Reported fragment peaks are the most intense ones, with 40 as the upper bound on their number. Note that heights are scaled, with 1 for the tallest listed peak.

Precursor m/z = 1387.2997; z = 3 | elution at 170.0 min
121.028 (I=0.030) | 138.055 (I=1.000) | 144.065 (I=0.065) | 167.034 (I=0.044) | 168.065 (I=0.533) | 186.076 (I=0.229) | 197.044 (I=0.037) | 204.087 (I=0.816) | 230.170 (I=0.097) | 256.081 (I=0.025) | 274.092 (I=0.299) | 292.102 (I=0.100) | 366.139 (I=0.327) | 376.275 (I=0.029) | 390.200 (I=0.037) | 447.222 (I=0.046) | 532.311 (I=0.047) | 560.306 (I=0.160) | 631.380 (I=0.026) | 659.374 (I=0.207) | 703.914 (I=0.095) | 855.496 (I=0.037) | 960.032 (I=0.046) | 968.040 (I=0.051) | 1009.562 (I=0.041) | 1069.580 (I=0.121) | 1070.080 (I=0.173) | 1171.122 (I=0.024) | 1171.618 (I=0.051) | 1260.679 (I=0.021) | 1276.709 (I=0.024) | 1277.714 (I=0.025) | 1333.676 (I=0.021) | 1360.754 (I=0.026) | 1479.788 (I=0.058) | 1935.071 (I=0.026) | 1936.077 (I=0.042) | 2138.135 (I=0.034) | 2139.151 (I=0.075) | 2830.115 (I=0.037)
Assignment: (tmt)-C(cam)GLVPVLAENYNK(tmt) with an N-glycan of about 2223 Da, composition not settled, taking the precursor as the M+2 isotope peak (strong)
Ions assigned: y1 376.275, y9 1276.709, b1 390.200, b2 447.222, b3 560.306, b4 659.374, b6 855.496, a3 532.311, a4 631.380, HexNAc fragment 138.055, HexNAc fragment 144.065, HexNAc-2H2O 168.065, HexNAc-H2O 186.076, HexNAc 204.087, HexHexNAc 366.139, Y0(2+) 968.040, Y1(2+) 1069.580, Y2(2+) 1171.122, Y0 1935.071, intact tag 230.170, Y1(2+) M+1 1070.080, Y2(2+) M+1 1171.618, y9 M+1 1277.714, Y0 M+1 1936.077

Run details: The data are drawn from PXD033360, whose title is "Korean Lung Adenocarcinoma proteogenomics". The sample was taken from Homo sapiens. Proteins were digested with trypsin. Fragmentation by HCD; spectra measured on Q Exactive.